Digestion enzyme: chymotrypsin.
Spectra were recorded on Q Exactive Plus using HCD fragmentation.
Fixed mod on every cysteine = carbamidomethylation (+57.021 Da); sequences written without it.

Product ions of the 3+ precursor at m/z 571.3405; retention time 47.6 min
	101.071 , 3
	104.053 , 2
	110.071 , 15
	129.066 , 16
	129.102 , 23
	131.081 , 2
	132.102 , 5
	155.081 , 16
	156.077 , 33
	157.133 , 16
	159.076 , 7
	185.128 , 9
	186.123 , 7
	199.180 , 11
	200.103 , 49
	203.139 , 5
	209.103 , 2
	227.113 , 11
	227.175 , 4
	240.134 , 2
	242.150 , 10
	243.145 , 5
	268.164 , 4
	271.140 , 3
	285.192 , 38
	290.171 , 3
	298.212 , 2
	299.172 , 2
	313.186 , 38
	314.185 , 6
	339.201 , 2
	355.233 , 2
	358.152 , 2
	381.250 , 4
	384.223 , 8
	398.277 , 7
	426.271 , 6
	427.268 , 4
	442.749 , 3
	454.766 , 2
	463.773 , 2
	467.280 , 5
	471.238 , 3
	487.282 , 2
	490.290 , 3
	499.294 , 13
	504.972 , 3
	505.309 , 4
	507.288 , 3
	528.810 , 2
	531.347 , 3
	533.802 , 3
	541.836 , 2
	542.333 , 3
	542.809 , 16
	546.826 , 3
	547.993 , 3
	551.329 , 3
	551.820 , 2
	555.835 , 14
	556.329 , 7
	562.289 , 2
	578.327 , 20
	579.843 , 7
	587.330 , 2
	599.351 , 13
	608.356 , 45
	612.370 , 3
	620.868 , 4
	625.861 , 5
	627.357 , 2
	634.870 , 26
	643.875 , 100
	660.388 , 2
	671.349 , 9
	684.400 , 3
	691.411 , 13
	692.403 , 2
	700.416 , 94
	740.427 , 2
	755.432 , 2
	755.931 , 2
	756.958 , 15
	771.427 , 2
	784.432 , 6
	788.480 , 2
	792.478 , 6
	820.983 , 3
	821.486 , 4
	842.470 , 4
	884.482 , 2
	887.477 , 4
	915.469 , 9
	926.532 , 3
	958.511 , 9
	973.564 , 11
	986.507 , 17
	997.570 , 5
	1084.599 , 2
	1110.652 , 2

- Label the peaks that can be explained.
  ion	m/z
y1 +L	132.102
y2 +A	203.139
y3 +S	290.171
y5 +KI	531.347
y6 +E	660.388
y7 +K	788.480
y10 +GGA	973.564
y10²⁺	487.282
y11²⁺ +K	551.329
y12²⁺ +G	579.843
y13²⁺ +G	608.356
y14²⁺ +A	643.875
y15²⁺ +I	700.416
y16²⁺ +I	756.958
y16³⁺	504.972
y17²⁺ +A	792.478
y18²⁺ +G	820.983
b2 +AG	129.066
b3 +A	200.103
b4 +I	313.186
b5 +I	426.271
b17²⁺	755.432
y2-H2O	185.128
y11-H2O²⁺	542.333
y13-H2O²⁺	599.351
y14-H2O²⁺	634.870
y15-H2O²⁺	691.411
a2	101.071
a4	285.192
a5	398.277
SA-CO internal	131.081
SA internal	159.076
GK internal	186.123
II-CO internal	199.180
II internal	227.175
GAI internal	242.150
GGK internal	243.145
AII internal	298.212
IAGG internal	299.172
GAII internal	355.233
y16³⁺ iso1	505.309
b17²⁺ iso1	755.931
y18²⁺ iso1	821.486

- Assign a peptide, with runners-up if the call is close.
  #1 AGAIIAGGKGGAKEKISAL (confident, 99%)